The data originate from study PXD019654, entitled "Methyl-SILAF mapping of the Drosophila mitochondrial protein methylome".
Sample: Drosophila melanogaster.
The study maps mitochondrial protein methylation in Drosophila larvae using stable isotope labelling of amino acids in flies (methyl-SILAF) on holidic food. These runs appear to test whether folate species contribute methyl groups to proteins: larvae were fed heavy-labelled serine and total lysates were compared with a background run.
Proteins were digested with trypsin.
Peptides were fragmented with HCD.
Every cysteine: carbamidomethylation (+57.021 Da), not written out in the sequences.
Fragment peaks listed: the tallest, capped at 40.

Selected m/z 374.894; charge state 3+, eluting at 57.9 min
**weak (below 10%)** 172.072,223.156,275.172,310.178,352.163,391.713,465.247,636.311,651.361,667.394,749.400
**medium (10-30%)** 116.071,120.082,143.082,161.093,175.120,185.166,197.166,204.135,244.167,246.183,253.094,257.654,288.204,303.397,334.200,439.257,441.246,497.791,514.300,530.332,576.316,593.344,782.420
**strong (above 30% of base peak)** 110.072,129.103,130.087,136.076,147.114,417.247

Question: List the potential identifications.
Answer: KLVDHIGNVK (0.99)

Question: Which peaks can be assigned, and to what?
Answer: [(110.072, "immonium H"), (129.103, "y1-18"), (130.087, "y1-17"), (147.114, "y1"), (172.072, "int(GN)"), (246.183, "y2"), (253.094, "int(DH)"), (334.200, "y6(2+)"), (352.163, "int(VDH)"), (391.713, "y7(2+)"), (417.247, "y4"), (441.246, "y8(2+)"), (465.247, "int(LVDH)"), (497.791, "y9(2+)"), (530.332, "y5"), (576.316, "b5-17"), (593.344, "b5"), (667.394, "y6"), (782.420, "y7")]

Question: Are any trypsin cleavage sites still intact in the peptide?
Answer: 1 skipped, after K1.